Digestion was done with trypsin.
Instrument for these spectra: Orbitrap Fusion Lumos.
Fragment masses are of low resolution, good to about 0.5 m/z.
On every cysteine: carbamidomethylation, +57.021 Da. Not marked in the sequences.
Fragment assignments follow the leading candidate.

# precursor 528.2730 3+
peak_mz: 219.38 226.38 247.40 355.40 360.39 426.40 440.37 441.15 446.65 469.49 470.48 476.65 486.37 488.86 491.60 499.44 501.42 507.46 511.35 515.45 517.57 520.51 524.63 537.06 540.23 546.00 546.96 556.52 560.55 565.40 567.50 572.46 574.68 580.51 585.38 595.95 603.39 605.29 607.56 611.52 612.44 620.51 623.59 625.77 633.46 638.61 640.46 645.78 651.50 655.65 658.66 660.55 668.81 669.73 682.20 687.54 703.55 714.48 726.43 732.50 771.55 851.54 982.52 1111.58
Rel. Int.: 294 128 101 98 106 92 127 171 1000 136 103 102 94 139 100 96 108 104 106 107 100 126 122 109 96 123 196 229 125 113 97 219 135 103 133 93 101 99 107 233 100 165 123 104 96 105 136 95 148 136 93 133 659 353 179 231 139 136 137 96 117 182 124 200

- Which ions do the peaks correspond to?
  - 360.39: y3 +NVK
- 851.54: y8
- 426.40: y8 2+
- 982.52: y9 +M
- 1111.58: y10 +E
- 556.52: y10 2+
- 620.51: y11 2+ +Q
- 668.81: y12 2+ +P
- 446.65: y12 3+
- 732.50: b6

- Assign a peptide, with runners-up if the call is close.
  1) FVPQEMGPHTVNVK: 99%